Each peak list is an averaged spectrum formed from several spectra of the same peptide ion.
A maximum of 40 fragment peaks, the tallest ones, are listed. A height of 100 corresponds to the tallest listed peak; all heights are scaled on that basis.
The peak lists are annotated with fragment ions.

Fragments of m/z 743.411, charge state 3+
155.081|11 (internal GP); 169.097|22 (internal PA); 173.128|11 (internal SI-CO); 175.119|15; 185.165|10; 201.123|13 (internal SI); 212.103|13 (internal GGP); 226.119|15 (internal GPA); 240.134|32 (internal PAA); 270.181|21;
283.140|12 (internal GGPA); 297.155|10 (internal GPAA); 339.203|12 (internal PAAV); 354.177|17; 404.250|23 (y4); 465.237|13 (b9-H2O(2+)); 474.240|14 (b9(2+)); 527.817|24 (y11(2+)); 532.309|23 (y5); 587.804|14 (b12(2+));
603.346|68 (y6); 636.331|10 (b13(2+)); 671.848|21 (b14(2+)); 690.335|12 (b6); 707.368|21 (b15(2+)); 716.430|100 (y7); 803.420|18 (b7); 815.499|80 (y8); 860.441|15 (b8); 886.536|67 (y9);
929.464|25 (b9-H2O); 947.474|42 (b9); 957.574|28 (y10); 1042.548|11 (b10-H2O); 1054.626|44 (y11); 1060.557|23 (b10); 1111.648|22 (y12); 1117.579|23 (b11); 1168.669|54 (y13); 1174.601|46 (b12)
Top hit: KHGGFYLGSIGGPAAVLAQGSIK
Confidence: very strong
Calculated mass: 2227.2113 Da; Intensity explained: 94%; Bond coverage: 14 of 22; From protein: Fumarate hydratase class I, aerobic (fumA, P0AC33); Position in protein: 476-498

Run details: The biological source of the sample is Escherichia coli. How were the ions fragmented? By HCD.